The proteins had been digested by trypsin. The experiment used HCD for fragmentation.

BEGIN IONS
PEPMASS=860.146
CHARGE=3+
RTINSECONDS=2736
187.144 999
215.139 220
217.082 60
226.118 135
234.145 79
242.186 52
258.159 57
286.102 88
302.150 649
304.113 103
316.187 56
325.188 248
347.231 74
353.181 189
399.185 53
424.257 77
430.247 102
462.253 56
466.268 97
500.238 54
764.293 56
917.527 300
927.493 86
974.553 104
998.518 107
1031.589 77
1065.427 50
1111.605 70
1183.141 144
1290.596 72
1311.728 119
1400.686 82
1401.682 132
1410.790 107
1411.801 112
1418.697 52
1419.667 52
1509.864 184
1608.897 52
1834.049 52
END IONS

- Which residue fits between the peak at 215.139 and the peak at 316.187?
  Subtraction gives 101.048, which matches the residue mass of threonine (T) (101.048).

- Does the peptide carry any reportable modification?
  The answer is no.

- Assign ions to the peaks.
  234.145: y2 | 347.231: y3 | 462.253: y4 | 927.493: y8 | 998.518: y9 | 1111.605: y10 | 1311.728: y12 | 1410.790: y13 | 1509.864: y14 | 1834.049: y17 | 917.527: y17++ | 974.553: y18++ | 215.139: b2 | 316.187: b3 | 500.238: b5-H2O | 187.144: a2 | 217.082: TD internal | 226.118: PQ internal | 286.102: TDS-H2O internal | 304.113: TDS internal | 325.188: INP internal | 424.257: PQVV internal | 1411.801: y13 iso1

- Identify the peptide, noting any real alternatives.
  TITDSINPQVVVSLLAHQSIDISK (near certain)

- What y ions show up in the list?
  y2, y3, y4, y8, y9, y10, y12, y13, y14, y17 and y18.